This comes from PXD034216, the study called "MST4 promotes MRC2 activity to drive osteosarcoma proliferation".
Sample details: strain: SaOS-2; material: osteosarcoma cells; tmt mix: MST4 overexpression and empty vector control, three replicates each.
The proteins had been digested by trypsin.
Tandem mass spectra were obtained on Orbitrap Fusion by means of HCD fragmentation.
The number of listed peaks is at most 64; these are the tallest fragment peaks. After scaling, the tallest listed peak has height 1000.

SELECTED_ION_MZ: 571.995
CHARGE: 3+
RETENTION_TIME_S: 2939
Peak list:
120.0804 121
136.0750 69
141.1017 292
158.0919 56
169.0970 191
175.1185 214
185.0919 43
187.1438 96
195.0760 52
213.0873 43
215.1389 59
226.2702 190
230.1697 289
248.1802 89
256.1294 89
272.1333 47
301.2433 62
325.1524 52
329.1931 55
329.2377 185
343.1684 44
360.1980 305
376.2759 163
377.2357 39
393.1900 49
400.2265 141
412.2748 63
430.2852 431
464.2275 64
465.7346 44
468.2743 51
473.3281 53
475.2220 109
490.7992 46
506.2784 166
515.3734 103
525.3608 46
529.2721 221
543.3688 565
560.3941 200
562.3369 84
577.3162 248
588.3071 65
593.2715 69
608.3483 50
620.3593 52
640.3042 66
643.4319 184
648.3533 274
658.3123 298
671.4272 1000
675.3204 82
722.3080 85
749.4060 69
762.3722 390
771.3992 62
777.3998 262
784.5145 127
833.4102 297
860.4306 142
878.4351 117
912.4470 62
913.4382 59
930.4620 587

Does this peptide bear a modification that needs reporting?
The answer is yes: a TMT 6/10/11-plex tag on the N-terminus.

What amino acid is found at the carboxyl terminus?
Arginine (R)

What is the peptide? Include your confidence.
* [TMT6plex]-VTLQIPASSLDANR, 0.99

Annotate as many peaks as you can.
175.1185: y1
360.1980: y3
475.2220: y4
588.3071: y5
762.3722: y7
833.4102: y8
930.4620: y9
465.7346: y9 2+
329.2377: b1
430.2852: b2
543.3688: b3
671.4272: b4
784.5145: b5
158.0919: y1-NH3
272.1333: y2-NH3
343.1684: y3-NH3
658.3123: y6-NH3
912.4470: y9-H2O
913.4382: y9-NH3
412.2748: b2-H2O
525.3608: b3-H2O
301.2433: a1
515.3734: a3
643.4319: a4
141.1017: PA-CO internal
169.0970: PA internal
187.1438: TL-CO internal
215.1389: TL internal
256.1294: PAS internal
230.1697: whole tag

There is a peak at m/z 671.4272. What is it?
It is b4 at m/z 671.4272: the first 4 residues (VTLQ), charge 1+.